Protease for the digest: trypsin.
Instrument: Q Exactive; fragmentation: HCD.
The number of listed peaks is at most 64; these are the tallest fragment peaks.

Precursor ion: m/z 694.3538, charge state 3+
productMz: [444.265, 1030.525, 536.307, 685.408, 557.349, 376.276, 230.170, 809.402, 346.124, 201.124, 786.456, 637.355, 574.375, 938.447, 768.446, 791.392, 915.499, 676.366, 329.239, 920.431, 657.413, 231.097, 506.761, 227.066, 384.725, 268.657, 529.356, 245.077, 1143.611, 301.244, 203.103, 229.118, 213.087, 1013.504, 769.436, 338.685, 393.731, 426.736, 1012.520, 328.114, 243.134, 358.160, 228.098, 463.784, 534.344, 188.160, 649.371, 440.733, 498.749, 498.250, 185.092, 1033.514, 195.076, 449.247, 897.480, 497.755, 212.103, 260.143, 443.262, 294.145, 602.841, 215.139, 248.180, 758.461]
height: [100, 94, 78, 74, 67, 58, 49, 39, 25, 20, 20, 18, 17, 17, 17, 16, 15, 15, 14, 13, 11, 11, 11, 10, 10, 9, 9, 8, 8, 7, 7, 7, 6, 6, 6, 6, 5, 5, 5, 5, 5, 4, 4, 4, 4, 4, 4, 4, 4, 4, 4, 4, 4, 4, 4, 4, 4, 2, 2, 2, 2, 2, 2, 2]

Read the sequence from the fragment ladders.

Neutral precursor mass: 2080.040 Da, from m/z 694.3538 at charge 3+.

Beginning at water plus a proton (19.018), read the y ions from the C-terminus:
y1 376.276: +357.258 = K(+229.16)
y2 536.307: +160.031 = C(+57.02)
y3 637.355: +101.048 = T
y5 809.402: +172.047 = a gap that may be D + G (this step gives no order)
y6 938.447: +129.045 = E
MH+ - last y ion: 1142.60 = a gap (residues unknown)

Stepping through the b ions from the N-terminus, beginning from a proton (1.007):
b1 329.239: +328.232 = V with the terminal +229.16
b2 444.265: +115.026 = D
b3 557.349: +113.084 = L/I
b4 685.408: +128.059 = Q
b5 786.456: +101.048 = T
b6 915.499: +129.043 = E
b7 1030.525: +115.026 = D
b8 1143.611: +113.086 = L/I

Together the steps give (tmt)-VDLQTEDLE[172.047 Da]TC(cam)K(tmt), with each open stretch written as its mass. Read L as L or I.

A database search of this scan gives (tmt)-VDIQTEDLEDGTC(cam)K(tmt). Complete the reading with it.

Gap 172.047 -> DG (172.048)
The whole peptide comes to 2080.040 Da, against 2080.040 measured.

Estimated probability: 99%
Peaks accounted for: {"201.124": "internal DI-CO", "203.103": "internal TE-CO", "213.087": "internal TE-H2O", "215.139": "internal LE-CO", "227.066": "internal ED-H2O", "229.118": "internal DI", "230.170": "tag ion", "231.097": "internal TE", "243.134": "internal LE", "245.077": "internal ED", "260.143": "y(2)-NH3++", "268.657": "y(2)++", "301.244": "a(1)", "328.114": "internal TED-H2O", "329.239": "b(1)", "338.685": "y(4)-H2O++", "346.124": "internal TED", "358.160": "internal EDL", "376.276": "y(1)", "444.265": "b(2)", "529.356": "a(3)", "536.307": "y(2)", "557.349": "b(3)", "637.355": "y(3)", "657.413": "a(4)", "676.366": "y(4)-H2O", "685.408": "b(4)", "758.461": "a(5)", "768.446": "b(5)-H2O", "769.436": "b(5)-NH3", "786.456": "b(5)", "791.392": "y(5)-H2O", "809.402": "y(5)", "897.480": "b(6)-H2O", "915.499": "b(6)", "920.431": "y(6)-H2O", "938.447": "y(6)", "1012.520": "b(7)-H2O", "1013.504": "b(7)-NH3", "1030.525": "b(7)", "1033.514": "y(7)-H2O", "1143.611": "b(8)"}